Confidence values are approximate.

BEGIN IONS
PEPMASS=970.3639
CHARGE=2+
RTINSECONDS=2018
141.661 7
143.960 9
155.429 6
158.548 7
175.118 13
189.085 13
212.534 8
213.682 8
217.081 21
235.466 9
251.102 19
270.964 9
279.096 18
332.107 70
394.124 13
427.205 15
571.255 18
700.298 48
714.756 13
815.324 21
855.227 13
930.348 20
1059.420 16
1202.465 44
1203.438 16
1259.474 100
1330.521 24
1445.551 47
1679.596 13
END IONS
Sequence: SEDYDAGGSQDDEGSHDR
Confidence in the match: 0.99
Modified residues: none
Molecular formula: C74H106N24O38
Theoretical neutral mass: 1938.7100 Da
Matched intensity: 81%
Backbone bonds with an ion: 12 of 17
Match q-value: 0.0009
Residues whose order the peaks leave open: S1-E2, G8-Q10, G14-S15, H16-D17
Peak identities:
- 175.118: y1
- 189.085: a2
- 217.081: b2
- 251.102: internal-DY-CO
- 279.096: internal-DY
- 332.107: b3
- 394.124: internal-DYD
- 427.205: y3
- 571.255: y5
- 700.298: y6
- 714.756: y14-NH3++
- 815.324: y7
- 930.348: y8
- 1202.465: y11
- 1259.474: y12
- 1330.521: y13
- 1445.551: y14

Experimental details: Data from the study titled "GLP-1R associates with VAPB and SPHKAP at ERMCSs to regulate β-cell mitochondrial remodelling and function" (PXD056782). The sample was prepared from Rattus norvegicus. Recorded for this sample: material: beta cell line (insulinoma cells); extract: anti-FLAG co-immunoprecipitate, on-bead tryptic digest. Cleavage enzyme: trypsin. Instrument used: Q Exactive. Fragmentation used: HCD.